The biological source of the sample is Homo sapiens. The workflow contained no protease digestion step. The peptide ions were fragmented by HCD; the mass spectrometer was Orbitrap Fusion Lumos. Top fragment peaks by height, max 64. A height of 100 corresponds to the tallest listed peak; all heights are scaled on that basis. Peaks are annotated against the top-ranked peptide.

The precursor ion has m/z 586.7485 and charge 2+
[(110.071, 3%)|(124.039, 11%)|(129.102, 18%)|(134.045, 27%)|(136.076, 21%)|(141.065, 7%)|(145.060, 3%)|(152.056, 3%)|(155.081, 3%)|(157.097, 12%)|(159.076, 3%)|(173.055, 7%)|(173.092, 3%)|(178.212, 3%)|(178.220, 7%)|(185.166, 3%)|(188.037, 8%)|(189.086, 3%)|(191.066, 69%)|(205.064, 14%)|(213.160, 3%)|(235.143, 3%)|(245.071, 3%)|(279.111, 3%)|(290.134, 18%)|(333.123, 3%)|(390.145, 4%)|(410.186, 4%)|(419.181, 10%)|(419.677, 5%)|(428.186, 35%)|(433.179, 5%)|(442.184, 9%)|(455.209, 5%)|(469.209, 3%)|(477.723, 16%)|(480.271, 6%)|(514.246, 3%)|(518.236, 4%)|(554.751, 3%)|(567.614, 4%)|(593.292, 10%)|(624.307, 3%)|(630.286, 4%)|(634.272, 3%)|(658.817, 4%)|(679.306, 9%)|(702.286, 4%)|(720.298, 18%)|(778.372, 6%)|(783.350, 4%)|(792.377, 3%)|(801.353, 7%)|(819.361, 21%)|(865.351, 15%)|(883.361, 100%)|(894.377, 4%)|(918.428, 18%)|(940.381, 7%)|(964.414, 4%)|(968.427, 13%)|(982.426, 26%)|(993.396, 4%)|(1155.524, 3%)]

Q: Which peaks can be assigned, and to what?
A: VG-CO internal (129.102); y1 (134.045); imm Y (136.076); b2-CH4SO (141.065); VG internal (157.097); y2-H2O (173.055); y2 (191.066); b2 (205.064); y3 (290.134); M[+15.9949]GQ internal (333.123); b4 (390.145); b8-H2O^2 (433.179); b8^2 (442.184); b5 (518.236); p-CH4SO^2 (554.751); b7-H2O (702.286); b7 (720.298); y7 (783.350); b8-CH4SO (819.361); b8-H2O (865.351); b8 (883.361); y8-NH3 (894.377); b9-CH4SO (918.428); b9-H2O (964.414); y9 (968.427); b9 (982.426)

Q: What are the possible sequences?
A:
1. GM[+15.9949]GQKDSYVGD (99%)

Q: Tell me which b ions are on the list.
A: b2, b4, b5, b7, b8 and b9.

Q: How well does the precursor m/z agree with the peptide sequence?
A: From the calculated m/z, 586.7481, an error of +0.8 ppm follows.

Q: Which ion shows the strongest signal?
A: At m/z 883.361 the ion is b8, which denotes the first 8 residues (GMGQKDSY), charge 1+.

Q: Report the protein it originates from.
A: Actin, cytoplasmic 2 (ACTG1, P63261), residues 46 to 56; the same sequence is also encoded elsewhere (other genes: 5).